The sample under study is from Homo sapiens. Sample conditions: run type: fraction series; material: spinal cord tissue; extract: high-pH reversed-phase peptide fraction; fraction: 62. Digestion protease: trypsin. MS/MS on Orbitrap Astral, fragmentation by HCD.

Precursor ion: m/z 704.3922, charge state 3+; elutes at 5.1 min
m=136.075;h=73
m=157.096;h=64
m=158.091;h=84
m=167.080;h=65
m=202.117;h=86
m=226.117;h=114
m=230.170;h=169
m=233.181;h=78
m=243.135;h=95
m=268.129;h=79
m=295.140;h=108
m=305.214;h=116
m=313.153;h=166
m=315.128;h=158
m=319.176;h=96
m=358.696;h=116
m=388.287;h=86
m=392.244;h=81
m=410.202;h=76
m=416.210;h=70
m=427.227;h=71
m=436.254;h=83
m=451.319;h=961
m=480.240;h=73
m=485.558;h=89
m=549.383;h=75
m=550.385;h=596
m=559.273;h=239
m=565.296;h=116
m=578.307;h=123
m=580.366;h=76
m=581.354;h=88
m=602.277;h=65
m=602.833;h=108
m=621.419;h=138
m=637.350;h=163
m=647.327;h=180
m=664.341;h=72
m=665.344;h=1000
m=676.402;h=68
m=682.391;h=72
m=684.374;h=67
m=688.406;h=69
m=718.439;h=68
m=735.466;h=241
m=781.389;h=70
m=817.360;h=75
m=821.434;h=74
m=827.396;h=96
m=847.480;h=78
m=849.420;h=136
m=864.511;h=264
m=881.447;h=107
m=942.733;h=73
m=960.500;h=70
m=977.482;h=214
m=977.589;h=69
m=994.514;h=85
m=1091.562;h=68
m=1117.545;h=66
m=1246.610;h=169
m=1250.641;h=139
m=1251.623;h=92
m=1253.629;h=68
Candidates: {"[TMTpro]-SEGSPSQR[Deamidated]LENAVK[TMTpro]": "85%", "anything else": "15%"}
Theoretical neutral mass: 2110.1515 Da; Matched intensity: 55%; Cleavages seen: 11 of 13; Protein: Mitogen-activated protein kinase kinase kinase kinase 4 (MAP4K4, O95819); Organism: Homo sapiens
Interpreted peaks:
| m/z | ion |
|---|---|
| 305.214 | tag ion |
| 315.128 | internal ENA |
| 392.244 | b1 |
| 451.319 | y1 |
| 550.385 | y2 |
| 559.273 | b8-NH3^2 |
| 578.307 | b3 |
| 621.419 | y3 |
| 647.327 | b4-H2O |
| 665.344 | b4 |
| 718.439 | y4-NH3 |
| 735.466 | y4 |
| 781.389 | b12^2 |
| 821.434 | a6 |
| 847.480 | y5-NH3 |
| 849.420 | b6 |
| 864.511 | y5 |
| 977.482 | b7 |
| 977.589 | y6 |
| 1117.545 | b8-NH3 |